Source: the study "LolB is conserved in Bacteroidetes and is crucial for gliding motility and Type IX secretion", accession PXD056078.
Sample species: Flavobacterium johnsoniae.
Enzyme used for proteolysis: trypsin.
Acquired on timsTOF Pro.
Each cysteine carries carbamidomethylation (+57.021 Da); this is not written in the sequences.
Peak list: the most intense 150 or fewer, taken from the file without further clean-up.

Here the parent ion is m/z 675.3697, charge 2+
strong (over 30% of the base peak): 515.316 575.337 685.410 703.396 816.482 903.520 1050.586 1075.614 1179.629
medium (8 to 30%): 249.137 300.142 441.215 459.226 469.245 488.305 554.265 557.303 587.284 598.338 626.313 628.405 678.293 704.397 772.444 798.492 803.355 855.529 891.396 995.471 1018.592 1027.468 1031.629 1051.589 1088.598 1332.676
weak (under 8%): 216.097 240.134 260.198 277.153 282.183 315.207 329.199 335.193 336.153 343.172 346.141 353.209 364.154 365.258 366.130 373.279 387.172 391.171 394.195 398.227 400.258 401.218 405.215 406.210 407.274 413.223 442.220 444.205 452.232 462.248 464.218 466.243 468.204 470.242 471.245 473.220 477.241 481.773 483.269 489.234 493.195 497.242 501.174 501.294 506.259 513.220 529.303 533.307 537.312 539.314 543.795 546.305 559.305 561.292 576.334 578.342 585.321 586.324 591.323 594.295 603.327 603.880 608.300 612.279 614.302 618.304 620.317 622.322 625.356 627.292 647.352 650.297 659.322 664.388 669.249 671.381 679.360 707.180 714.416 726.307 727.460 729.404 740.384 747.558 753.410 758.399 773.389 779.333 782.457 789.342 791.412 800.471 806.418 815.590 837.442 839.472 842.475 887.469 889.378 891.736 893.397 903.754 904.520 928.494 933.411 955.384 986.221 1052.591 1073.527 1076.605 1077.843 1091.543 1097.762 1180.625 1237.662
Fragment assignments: 260.198 is y2 +IK, 373.279 is y3 +I, 488.305 is y4 +D, 575.337 is y5 +S, 703.396 is y6 +Q, 816.482 is y7 +L, 903.520 is y8 +S, 1050.586 is y9 +F, 1179.629 is y10 +E, 647.352 is b6, 1073.527 is b10-NH3, 704.397 is y6 13C, 904.520 is y8 13C, 1051.589 is y9 13C, 1052.591 is y9 13C2, 1180.625 is y10 13C
Putative peptide: GLEFSLQSDIIK (very strong, 99%)
Modified residues: none
Calculated monoisotopic mass: 1348.7238 Da
Precursor mass error: +0.8 ppm
Explained intensity: 35%
Bonds covered: 9 of 11
Precursor neutral mass: 1348.725 Da